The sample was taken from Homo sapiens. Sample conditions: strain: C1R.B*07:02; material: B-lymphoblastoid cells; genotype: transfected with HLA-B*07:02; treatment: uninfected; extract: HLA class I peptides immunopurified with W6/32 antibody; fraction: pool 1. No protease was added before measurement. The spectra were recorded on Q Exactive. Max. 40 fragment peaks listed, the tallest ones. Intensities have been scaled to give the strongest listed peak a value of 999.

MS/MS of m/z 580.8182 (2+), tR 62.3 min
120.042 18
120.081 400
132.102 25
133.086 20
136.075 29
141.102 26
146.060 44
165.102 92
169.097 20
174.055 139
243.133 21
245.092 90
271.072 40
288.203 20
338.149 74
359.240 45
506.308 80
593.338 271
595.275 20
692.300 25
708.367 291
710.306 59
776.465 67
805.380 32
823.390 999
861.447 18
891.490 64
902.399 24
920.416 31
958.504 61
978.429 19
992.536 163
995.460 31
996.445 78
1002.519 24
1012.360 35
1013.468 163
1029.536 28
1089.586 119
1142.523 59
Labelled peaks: 120.081 -> F immonium; 132.102 -> y1+; 141.102 -> a2+; 169.097 -> b2+; 243.133 -> y2-H2O+; 776.465 -> y6+; 891.490 -> y7+; 992.536 -> y8+; 1029.536 -> b9+; 1089.586 -> y9+
First choice: APTDLRVFEL, probability 0.99
Modified residues: none; Elemental formula: C53H85N13O16; Calculated monoisotopic mass: 1159.6237 Da; Explained intensity: 24%; Cleavages seen: 5 of 9; Order not shown by the fragments: L5-E9